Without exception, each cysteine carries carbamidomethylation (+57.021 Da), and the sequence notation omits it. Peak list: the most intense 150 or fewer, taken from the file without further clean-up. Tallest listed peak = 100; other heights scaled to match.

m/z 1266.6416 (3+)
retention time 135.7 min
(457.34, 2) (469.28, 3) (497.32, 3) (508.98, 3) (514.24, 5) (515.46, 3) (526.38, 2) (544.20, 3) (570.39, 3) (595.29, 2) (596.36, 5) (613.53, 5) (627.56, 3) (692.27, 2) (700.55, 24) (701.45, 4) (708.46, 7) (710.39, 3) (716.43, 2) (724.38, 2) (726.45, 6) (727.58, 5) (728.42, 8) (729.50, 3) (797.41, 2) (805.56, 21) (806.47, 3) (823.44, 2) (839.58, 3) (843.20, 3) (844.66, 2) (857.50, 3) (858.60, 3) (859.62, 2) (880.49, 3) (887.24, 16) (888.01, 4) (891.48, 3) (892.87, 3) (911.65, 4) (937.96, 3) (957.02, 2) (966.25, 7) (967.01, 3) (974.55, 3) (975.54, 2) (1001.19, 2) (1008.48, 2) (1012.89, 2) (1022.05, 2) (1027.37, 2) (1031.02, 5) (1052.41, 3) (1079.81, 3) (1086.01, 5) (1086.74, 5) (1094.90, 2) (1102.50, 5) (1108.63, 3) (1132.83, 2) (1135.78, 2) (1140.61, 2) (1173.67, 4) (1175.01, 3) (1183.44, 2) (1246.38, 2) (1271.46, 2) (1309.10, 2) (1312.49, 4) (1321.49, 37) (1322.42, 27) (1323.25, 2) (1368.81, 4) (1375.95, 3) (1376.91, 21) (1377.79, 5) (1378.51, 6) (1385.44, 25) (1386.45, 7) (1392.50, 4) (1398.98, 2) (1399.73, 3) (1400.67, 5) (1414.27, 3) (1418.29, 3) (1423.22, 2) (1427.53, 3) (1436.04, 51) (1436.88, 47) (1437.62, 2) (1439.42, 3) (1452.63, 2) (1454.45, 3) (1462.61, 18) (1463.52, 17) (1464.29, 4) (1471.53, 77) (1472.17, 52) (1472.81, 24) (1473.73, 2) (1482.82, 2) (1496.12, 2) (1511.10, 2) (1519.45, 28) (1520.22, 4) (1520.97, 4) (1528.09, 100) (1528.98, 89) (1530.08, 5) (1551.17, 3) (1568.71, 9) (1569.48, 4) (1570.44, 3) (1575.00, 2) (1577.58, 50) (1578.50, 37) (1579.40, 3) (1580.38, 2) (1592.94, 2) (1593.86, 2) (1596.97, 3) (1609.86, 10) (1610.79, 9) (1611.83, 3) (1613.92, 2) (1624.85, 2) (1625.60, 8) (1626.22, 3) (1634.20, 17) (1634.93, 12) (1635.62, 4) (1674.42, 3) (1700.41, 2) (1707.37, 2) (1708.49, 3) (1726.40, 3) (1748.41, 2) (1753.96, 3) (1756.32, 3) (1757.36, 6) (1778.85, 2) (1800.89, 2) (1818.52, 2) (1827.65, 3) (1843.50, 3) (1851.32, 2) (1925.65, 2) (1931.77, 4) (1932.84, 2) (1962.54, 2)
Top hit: LSSPFLVLATQNPLEQEGTYPLPEAQMDRFMFK
Probability: 99%
Next best: -
PTMs: none
Calculated monoisotopic mass: 3796.8845 Da
Precursor error: +4.9 ppm
Intensity explained: 41%
Cleavages seen: 16 of 32
Organism: Bdellovibrio bacteriovorus
Observed mass: 3796.903 Da
Peak labels:
700.55,y_11++
726.45,b_7-H2O
728.42,y_5
729.50,y_5 isotope
805.56,y_13++
857.50,b_8
887.24,y_14++
974.55,y_7
1102.50,y_8
1173.67,y_9
1321.49,y_22++
1368.81,b_13
1385.44,y_23++
1399.73,y_11
1436.04,y_24++
1462.61,y_25-H2O++ or y_25-NH3++
1471.53,y_25++
1528.09,y_26++
1568.71,y_27-NH3++ or y_27-H2O++
1577.58,y_27++
1609.86,y_13
1634.20,y_28++
1707.37,y_29++

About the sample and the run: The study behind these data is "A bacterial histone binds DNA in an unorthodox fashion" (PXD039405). Conditions of this sample: organism: Bdellovibrio bacteriovorus; material: cells; extract: sucrose gradient top fraction (soluble cytosolic proteins); method: LTQ Orbitrap Velos, CID, 120 min stepped gradient. Proteins were cut into peptides with trypsin. The technique used to fragment the peptides was CID. Fragment m/z values are accurate only to about 0.5.